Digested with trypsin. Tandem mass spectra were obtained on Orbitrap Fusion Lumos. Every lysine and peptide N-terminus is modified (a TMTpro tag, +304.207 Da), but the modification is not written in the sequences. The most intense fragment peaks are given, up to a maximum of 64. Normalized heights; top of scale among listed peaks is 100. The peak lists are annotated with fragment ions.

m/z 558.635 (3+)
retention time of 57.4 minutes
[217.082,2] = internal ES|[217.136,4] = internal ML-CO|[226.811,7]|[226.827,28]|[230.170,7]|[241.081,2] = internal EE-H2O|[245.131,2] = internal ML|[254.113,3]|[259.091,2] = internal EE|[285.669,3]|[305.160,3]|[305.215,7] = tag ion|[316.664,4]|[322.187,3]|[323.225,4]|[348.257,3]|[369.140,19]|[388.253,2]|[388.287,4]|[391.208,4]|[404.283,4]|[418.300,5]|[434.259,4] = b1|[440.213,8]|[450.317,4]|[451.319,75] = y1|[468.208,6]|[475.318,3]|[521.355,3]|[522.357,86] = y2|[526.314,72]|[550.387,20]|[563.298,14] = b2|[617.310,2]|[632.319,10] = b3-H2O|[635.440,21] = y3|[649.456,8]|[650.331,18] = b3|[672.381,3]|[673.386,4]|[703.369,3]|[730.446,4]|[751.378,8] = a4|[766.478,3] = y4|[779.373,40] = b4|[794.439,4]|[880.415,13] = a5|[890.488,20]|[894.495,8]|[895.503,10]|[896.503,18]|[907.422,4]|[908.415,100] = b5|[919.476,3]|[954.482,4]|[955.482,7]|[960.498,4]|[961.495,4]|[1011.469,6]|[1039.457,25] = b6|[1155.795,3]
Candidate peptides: {"T(fo)ESEEMLAK": "highly likely"}
Intensity explained: 56%
Cleavages seen: 8 of 8
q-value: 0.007
Neutral mass: 1672.883 Da